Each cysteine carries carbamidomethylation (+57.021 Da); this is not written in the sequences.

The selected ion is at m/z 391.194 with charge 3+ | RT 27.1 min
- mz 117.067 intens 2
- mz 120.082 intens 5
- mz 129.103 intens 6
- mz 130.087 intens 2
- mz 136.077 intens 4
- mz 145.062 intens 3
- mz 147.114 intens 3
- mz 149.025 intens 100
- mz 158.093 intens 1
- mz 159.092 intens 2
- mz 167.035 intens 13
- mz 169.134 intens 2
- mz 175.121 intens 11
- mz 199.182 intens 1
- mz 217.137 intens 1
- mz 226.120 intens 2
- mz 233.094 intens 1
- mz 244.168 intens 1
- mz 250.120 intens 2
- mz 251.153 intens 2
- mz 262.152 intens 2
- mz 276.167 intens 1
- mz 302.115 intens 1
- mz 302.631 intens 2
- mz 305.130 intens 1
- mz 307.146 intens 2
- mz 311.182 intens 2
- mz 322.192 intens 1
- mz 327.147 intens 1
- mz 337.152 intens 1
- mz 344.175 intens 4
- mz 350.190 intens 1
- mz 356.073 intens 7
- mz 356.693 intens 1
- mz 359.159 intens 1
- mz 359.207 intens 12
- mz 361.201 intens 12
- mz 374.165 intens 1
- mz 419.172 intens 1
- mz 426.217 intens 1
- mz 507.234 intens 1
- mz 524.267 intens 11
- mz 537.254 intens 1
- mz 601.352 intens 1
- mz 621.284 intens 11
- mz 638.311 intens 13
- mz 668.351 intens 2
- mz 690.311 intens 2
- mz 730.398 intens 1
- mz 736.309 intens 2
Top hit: M[Oxidation]FFENKPSR
Confidence in the match: very likely
PTMs: oxidation on M1
Chemical formula: C52H78N14O15S
Theoretical neutral mass: 1170.5492 Da
Backbone bonds with an ion: 5 of 8
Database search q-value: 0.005
Neutral mass: 1170.560 Da
Order taken from the database: M1-F3, N5-K6
Peak identities:
359.207: y3
175.121: y1
120.082: imm. F
262.152: y2
601.352: y5
158.093: y1-17
730.398: y6
356.693: y6-18(2+)

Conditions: Peptides were generated by digestion with trypsin. Setup: Orbitrap Fusion Lumos, HCD.